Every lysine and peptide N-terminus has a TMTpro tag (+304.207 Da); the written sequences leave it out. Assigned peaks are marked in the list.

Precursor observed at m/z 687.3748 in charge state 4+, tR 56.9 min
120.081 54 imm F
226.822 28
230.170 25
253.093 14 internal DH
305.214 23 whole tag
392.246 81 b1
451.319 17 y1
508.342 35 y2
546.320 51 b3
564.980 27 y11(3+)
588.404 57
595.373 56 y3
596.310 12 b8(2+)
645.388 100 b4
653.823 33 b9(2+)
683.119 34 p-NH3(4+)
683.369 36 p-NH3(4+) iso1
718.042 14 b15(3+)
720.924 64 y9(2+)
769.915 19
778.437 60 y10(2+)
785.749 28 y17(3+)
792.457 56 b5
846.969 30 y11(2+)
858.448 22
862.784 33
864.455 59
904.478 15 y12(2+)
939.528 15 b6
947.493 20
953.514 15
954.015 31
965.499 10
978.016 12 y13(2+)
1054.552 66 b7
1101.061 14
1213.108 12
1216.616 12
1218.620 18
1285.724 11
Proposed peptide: SPGVFFDHDGGKNNASGK [confident, 99%]
PTMs: only the fixed ones
Elemental formula: C103[13C]21H191N27[15N]6O36
Calculated monoisotopic mass: 2745.4656 Da
Precursor error: +1.6 ppm
Matched intensity: 71%
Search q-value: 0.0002
Protein match: DNA-directed RNA polymerase subunit beta (rpoB, Q6MJ09)
Order not fixed by the main ion series: P2-G3, G10-A15

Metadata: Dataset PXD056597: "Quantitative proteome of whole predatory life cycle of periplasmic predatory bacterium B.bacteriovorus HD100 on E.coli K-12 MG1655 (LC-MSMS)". Organism(s): Bdellovibrio bacteriovorus HD100. Experimental condition: strain: HD100 and K-12 MG1655; material: cell pellet; genotype: wild type; medium: Ca/HEPES buffer. Protein cleavage by trypsin. These spectra were measured on Orbitrap Fusion Lumos.